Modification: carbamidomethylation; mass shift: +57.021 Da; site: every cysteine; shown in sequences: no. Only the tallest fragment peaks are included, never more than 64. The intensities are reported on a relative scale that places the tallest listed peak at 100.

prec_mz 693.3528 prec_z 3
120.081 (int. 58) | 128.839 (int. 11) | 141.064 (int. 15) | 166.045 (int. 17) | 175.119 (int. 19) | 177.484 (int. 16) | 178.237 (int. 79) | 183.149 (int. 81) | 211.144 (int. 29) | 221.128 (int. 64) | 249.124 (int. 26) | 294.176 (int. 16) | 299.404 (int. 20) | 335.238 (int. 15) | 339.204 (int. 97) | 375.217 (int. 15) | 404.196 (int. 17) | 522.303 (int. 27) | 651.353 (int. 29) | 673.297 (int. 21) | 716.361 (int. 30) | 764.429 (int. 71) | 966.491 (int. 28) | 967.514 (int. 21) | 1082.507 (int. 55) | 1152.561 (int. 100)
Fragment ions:
175.12 → y1 +R
522.30 → y4 +SFL
651.35 → y5 +E
764.43 → y6 +I
966.49 → y8 +SD
1152.56 → y10 +AD
249.12 → b2 +TF
716.36 → b6
221.13 → a2
183.15 → internal-PL-CO
211.14 → internal-PL
339.20 → internal-PLQ
120.08 → imm. F
Sequence: TFEPLQPIADSDIESFLR
Confidence: good, 90%
Molecular formula: C94H144N22O31 | Calculated mass: 2077.0368 Da | Mass error: -0.1 ppm | Share of listed intensity explained: 68% | Cleavages seen: 8 of 17 | Measured neutral mass: 2077.037 Da | Order not shown by the fragments: T1-F2, E3-Q6, P7-I8, A9-D10, S11-D12, S15-L17

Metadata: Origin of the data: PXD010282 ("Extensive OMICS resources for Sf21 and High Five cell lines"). Species listed for the study: Spodoptera frugiperda and Trichoplusia ni. The sample: strain: High Five; material: cells; extract: tryptic peptides, high pH reversed-phase prefractionated; method: MaxQuant Andromeda peak list, HCD FTMS. Protease for the digest: trypsin. Peaks come from MaxQuant's processed lists, in which most multiply charged fragments are given as 1+.